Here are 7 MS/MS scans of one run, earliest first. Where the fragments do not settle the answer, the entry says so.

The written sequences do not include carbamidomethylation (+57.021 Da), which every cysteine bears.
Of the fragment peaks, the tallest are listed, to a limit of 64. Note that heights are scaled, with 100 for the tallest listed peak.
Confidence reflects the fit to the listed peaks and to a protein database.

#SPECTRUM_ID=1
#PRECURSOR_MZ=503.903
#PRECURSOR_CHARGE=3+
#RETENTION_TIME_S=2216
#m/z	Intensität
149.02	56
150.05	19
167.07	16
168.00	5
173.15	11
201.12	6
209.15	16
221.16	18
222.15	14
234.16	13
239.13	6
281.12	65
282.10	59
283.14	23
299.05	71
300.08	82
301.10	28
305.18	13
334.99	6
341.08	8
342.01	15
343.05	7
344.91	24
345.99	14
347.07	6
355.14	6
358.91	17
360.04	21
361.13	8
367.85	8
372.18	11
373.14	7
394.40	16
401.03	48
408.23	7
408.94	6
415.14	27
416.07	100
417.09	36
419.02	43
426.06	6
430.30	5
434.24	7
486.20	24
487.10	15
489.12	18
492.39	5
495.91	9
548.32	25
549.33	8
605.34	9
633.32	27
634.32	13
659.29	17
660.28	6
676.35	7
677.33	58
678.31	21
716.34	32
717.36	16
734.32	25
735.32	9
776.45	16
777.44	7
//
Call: AHYGGFTVQ[Deamidated]NEASK
P(correct): 0.55
Close rivals: AHYGGFTVQN[Deamidated]EASK (prob. 0.45)
Localization is not certain.
Peak assignments, assuming the first: 677.33 (y6), 716.34 (b7-H2O), 633.32 (b6), 548.32 (y5), 734.32 (b7), 486.20 (b5), 678.31 (y6 M+1), 358.91 (b7-H2O^2), 659.29 (y6-H2O), 776.45 (y7), 209.15 (b2), 717.36 (b7-H2O M+1), 305.18 (y3), 234.16 (y2), 634.32 (b6 M+1), 372.18 (b3), 735.32 (b7 M+1), 605.34 (a6), 367.85 (b7^2), 549.33 (y5 M+1), 434.24 (y4), 777.44 (y7 M+1), 408.23 (b8-H2O^2), 430.30 (y8-H2O^2)

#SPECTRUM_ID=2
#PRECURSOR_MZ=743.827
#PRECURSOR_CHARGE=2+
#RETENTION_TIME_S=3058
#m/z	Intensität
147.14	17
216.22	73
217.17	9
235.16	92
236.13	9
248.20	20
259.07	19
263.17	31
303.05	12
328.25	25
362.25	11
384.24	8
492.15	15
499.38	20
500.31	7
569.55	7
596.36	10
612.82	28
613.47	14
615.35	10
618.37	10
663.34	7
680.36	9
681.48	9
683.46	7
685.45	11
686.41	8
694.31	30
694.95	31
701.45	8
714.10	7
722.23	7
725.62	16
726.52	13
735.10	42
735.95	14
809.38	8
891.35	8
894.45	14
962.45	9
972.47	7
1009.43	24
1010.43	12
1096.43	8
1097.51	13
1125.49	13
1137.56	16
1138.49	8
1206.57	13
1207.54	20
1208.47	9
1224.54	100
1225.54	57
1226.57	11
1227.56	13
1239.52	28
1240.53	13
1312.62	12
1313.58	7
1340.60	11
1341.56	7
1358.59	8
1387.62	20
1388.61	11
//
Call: VYSQDFEAYNTK with a sodium ion in place of a proton (+21.982 Da) (unlocalised)
P(correct): 0.90
Peak assignments: 1224.54 (y10), 235.16 (a2), 1225.54 (y10 M+1), 735.10 (precursor-H2O^2), 263.17 (b2), 694.31 (y11^2), 1239.52 (b10), 612.82 (y10^2), 1009.43 (y8), 1387.62 (y11), 248.20 (y2), 1207.54 (y10-NH3), 147.14 (y1), 1137.56 (y9), 1240.53 (b10 M+1), 1097.51 (a9), 1125.49 (b9), 1206.57 (y10-H2O), 1010.43 (y8 M+1), 1312.62 (a11), 1388.61 (y11 M+1), 362.25 (y3), 685.45 (y11-H2O^2), 1340.60 (b11), 596.36 (y5), 615.35 (b5), 962.45 (b8), 1208.47 (y10-NH3 M+1), 891.35 (b7), 1138.49 (y9 M+1), 1341.56 (b11 M+1), 569.55 (y9^2)

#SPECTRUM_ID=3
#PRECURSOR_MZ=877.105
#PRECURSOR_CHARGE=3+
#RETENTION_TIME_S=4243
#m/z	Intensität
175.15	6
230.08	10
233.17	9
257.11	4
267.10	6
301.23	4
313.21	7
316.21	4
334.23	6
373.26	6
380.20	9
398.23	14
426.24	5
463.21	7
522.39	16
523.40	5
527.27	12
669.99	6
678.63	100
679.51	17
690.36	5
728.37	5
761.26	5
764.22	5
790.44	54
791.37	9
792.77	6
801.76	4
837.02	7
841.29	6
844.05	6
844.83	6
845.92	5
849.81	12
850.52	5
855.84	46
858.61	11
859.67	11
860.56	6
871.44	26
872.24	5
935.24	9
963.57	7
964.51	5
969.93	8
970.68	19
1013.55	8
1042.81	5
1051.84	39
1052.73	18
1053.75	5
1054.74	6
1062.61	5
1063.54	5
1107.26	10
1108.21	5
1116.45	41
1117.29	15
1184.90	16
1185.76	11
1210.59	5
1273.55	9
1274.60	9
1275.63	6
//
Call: M[Oxidation]LHEYANGLLDHRVPQTDVTFR selected as M+1
P(correct): 0.85
Close rivals: M[Oxidation]LHEYAN[Deamidated]GLLDHRVPQTDVTFR (prob. 0.10)
Deamidation and a 13C precursor both add about 1 Da.
Bond coverage: 11 of 21
Peak assignments, assuming the first: 678.63 (y11^2), 790.44 (y20^3), 1116.45 (y19^2), 1051.84 (y18^2), 1184.90 (y20^2), 522.39 (y4), 398.23 (b3), 527.27 (b4), 1107.26 (y19-H2O^2), 233.17 (a2), 1273.55 (b11), 1274.60 (b11 M+1), 380.20 (b3-H2O), 969.93 (y17^2), 963.57 (y8), 175.15 (y1), 792.77 (y13^2), 1062.61 (y9), 964.51 (y8 M+1), 690.36 (b5), 761.26 (b6)

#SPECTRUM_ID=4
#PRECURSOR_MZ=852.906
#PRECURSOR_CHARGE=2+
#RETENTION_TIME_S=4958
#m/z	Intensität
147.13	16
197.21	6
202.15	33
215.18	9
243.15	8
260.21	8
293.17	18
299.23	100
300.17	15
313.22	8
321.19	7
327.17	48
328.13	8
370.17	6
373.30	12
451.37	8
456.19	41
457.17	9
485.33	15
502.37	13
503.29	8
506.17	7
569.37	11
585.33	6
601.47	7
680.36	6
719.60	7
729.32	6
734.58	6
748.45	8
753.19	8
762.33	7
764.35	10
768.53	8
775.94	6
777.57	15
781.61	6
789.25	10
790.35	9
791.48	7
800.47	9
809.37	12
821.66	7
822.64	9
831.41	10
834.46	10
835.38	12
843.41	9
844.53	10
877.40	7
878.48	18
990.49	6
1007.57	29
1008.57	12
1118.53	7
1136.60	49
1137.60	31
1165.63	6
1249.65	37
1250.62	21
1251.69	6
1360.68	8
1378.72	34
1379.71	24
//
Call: YYEIEENM[Dioxidation]VELIK
P(correct): 0.90
Bond coverage: 11 of 12
Peak assignments: 299.23 (a2), 1136.60 (y9), 327.17 (b2), 456.19 (b3), 1249.65 (y10), 1378.72 (y11), 1137.60 (y9 M+1), 1007.57 (y8), 1379.71 (y11 M+1), 1250.62 (y10 M+1), 878.48 (y7), 147.13 (y1), 485.33 (y4-NH3), 502.37 (y4), 809.37 (b6-H2O), 373.30 (y3), 1008.57 (y8 M+1), 569.37 (b4), 764.35 (y6), 457.17 (b3 M+1), 243.15 (y2-NH3), 1360.68 (y11-H2O), 260.21 (y2), 601.47 (y5), 1118.53 (y9-H2O), 680.36 (b5-H2O), 990.49 (y8-NH3)

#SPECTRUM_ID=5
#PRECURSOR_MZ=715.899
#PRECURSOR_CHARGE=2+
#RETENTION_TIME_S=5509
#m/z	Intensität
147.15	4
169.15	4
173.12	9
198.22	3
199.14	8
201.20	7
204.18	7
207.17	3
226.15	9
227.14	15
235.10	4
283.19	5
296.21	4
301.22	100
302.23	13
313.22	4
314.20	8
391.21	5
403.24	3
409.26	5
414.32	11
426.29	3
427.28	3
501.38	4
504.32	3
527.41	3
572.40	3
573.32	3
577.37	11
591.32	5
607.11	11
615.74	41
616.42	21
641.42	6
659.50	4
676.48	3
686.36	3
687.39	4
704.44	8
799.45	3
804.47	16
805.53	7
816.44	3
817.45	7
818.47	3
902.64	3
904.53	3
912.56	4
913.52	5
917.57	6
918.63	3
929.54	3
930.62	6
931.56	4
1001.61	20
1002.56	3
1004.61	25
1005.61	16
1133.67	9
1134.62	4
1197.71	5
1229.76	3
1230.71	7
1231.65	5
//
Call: LSPQ[Deamidated]SIYNLLPGK
P(correct): 0.95
Bond coverage: 12 of 12
Peak assignments: 301.22 (y3), 615.74 (y11^2), 1004.61 (y9), 804.47 (y7), 1005.61 (y9 M+1), 414.32 (y4), 607.11 (y11-H2O^2), 173.12 (a2), 1133.67 (y10), 204.18 (y2), 805.53 (y7 M+1), 201.20 (b2), 1230.71 (y11), 917.57 (y8), 641.42 (y6), 1231.65 (y11 M+1), 409.26 (b4-H2O), 283.19 (y3-H2O), 659.50 (y12^2), 147.15 (y1), 1134.62 (y10 M+1), 427.28 (b4), 527.41 (y5), 918.63 (y8 M+1), 904.53 (b8)

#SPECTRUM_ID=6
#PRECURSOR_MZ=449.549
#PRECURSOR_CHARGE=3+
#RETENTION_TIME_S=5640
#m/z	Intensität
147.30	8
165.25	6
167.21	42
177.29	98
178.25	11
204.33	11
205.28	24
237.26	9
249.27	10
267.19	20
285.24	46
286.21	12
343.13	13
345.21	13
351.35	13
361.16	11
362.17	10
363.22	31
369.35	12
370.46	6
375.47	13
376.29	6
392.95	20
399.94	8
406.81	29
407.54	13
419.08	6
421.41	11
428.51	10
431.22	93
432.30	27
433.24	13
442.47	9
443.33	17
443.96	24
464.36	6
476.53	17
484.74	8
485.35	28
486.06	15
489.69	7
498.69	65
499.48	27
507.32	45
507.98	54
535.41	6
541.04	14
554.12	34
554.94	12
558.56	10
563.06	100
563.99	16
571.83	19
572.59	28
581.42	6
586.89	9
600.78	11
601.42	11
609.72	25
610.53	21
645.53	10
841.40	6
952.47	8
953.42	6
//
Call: GFEPTLEALFGK with a calcium ion in place of two protons (+37.947 Da) (unlocalised)
P(correct): 0.90
Peak assignments: 177.29 (a2), 431.22 (b4), 498.69 (b9^2), 507.32 (y9^2), 406.81 (b7^2), 572.59 (b10^2), 432.30 (b4 M+1), 205.28 (b2), 571.83 (y10^2), 351.35 (y3), 600.78 (b11^2), 204.33 (y2), 645.53 (y11^2), 442.47 (b8^2), 147.30 (y1), 489.69 (b9-H2O^2), 464.36 (y4), 535.41 (y5)

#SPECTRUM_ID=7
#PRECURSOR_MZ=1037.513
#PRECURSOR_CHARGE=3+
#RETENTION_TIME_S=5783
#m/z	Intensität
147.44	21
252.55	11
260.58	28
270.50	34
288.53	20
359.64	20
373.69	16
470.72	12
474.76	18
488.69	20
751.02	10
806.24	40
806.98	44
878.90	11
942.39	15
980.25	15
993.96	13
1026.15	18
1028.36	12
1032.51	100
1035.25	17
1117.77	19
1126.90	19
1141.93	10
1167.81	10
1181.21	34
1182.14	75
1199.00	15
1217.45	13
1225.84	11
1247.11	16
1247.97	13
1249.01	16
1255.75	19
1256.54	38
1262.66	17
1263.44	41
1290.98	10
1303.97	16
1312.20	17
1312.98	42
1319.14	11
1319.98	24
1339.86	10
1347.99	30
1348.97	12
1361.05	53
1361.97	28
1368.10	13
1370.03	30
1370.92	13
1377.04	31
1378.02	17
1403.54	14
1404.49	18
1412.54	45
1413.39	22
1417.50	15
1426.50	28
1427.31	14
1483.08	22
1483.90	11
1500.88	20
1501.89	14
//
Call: SSIAELNNNIQSVSDTSSVTFQYLTLLK plus a calcium ion in place of two protons (+37.947 Da), site not determined
P(correct): 0.90
Peak assignments: 1361.05 (b25-H2O^2), 1412.54 (y25^2), 1312.98 (y11), 806.24 (b15^2), 270.50 (b3-H2O), 1181.21 (b22^2), 1377.04 (y24^2), 1370.03 (b25^2), 260.58 (y2), 1426.50 (b26^2), 1483.08 (b27^2 or y13-H2O), 147.44 (y1), 288.53 (b3), 359.64 (b4), 488.69 (b5), 1126.90 (y9), 1255.75 (y22^2), 474.76 (y4), 373.69 (y3), 1199.00 (y21^2), 1417.50 (b26-H2O^2), 1403.54 (y25-H2O^2), 1368.10 (y24-H2O^2), 1028.36 (y18^2), 1225.84 (y10), 878.90 (y7), 1141.93 (y20^2), 1167.81 (b11-NH3)

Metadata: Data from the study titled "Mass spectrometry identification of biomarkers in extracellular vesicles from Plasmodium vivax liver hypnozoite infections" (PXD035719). Sample conditions: material: plasma extracellular vesicles. The sample was digested using trypsin. Instrument: Orbitrap Fusion Lumos, HCD. Fragment tolerance: 0.5 m/z.